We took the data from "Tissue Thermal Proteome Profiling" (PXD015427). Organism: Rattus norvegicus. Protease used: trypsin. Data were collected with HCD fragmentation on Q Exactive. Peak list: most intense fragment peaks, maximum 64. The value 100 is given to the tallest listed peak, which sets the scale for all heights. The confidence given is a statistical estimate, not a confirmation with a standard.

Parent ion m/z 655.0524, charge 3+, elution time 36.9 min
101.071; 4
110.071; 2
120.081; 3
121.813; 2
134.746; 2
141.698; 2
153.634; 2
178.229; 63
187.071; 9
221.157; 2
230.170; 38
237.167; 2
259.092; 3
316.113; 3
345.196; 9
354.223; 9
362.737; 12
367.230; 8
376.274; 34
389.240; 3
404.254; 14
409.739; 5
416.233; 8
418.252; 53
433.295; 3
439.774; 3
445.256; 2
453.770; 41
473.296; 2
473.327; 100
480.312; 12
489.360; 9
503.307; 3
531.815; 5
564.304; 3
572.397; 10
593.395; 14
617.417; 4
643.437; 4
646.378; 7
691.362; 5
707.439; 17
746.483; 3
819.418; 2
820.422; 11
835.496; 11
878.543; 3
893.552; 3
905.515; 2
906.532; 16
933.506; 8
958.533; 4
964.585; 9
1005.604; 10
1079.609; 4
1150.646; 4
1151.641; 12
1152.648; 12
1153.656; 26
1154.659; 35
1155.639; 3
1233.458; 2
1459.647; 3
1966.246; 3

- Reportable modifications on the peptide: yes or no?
  Reportable modification: yes; a TMT 6/10/11-plex tag on the N-terminus and a TMT 6/10/11-plex tag on K14.

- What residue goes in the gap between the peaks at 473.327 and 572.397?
  For a gap of 99.070, the match is valine (V), with residue mass 99.068.

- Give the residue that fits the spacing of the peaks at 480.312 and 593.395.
  The gap amounts to 113.083; the matching residue is leucine or isoleucine (L/I) at residue mass 113.084.

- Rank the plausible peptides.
  (tmt)-HLLNQAVGEEAVPK(tmt), 99%

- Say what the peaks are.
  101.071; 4 [imm. Q]
110.071; 2 [imm. H]
120.081; 3 [?]
121.813; 2 [?]
134.746; 2 [?]
141.698; 2 [?]
153.634; 2 [?]
178.229; 63 [?]
187.071; 9 [internal GE]
221.157; 2 [?]
230.170; 38 [cleaved tag]
237.167; 2 [y2 2+]
259.092; 3 [internal EE]
316.113; 3 [internal GEE]
345.196; 9 [?]
354.223; 9 [b4 2+]
362.737; 12 [?]
367.230; 8 [b1]
376.274; 34 [y1]
389.240; 3 [?]
404.254; 14 [?]
409.739; 5 [b5-NH3 2+]
416.233; 8 [?]
418.252; 53 [b5 2+]
433.295; 3 [?]
439.774; 3 [?]
445.256; 2 [b6-NH3 2+]
453.770; 41 [b6 2+]
473.296; 2 [?]
473.327; 100 [y2]
480.312; 12 [b2]
489.360; 9 [?]
503.307; 3 [b7 2+]
531.815; 5 [b8 2+]
564.304; 3 [?]
572.397; 10 [y3]
593.395; 14 [b3]
617.417; 4 [?]
643.437; 4 [y4]
646.378; 7 [?]
691.362; 5 [?]
707.439; 17 [b4]
746.483; 3 [?]
819.418; 2 [?]
820.422; 11 [?]
835.496; 11 [b5]
878.543; 3 [a6]
893.552; 3 [?]
905.515; 2 [?]
906.532; 16 [b6]
933.506; 8 [?]
958.533; 4 [y7]
964.585; 9 [?]
1005.604; 10 [b7]
1079.609; 4 [?]
1150.646; 4 [?]
1151.641; 12 [?]
1152.648; 12 [?]
1153.656; 26 [?]
1154.659; 35 [?]
1155.639; 3 [?]
1233.458; 2 [?]
1459.647; 3 [?]
1966.246; 3 [?]